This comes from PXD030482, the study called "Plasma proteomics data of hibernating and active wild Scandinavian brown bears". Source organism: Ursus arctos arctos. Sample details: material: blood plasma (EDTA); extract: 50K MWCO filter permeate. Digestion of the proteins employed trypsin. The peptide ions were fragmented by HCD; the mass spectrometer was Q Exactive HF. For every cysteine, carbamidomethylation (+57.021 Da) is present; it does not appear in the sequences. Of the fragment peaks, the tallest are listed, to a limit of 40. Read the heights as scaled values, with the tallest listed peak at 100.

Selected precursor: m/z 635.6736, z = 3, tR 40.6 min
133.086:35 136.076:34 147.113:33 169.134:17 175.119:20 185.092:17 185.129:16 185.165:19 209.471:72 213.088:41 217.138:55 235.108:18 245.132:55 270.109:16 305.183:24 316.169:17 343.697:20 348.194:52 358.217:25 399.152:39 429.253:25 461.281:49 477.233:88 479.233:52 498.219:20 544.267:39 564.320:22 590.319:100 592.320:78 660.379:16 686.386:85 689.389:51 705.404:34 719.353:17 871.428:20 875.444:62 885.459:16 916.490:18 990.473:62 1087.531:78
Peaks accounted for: 147.113 y1; 305.183 y3; 477.233 y5; 590.319 y6; 689.389 y7; 875.444 y9; 990.473 y10; 1087.531 y11; 544.267 y11^2; 245.132 b2; 358.217 b3; 592.320 b5; 705.404 b6; 217.138 a2; 564.320 a5; 185.092 int. PD-CO; 185.129 int. AI; 213.088 int. PD; 235.108 int. YA; 270.109 int. PDG; 348.194 int. IYA; 399.152 int. PDGE; 498.219 int. PDGEV; 136.076 imm. Y
Likeliest peptide: MLIYAILPDGEVIGDSAK
Confidence in the match: very high, 99%
Other candidates: none close
Modifications: none
Error: +1.3 ppm
Share of listed intensity explained: 68%
Bond coverage: 12 of 17
Residues the ladder does not order: M1-L2, Y4-A5, G10-E11, G14-D15, S16-A17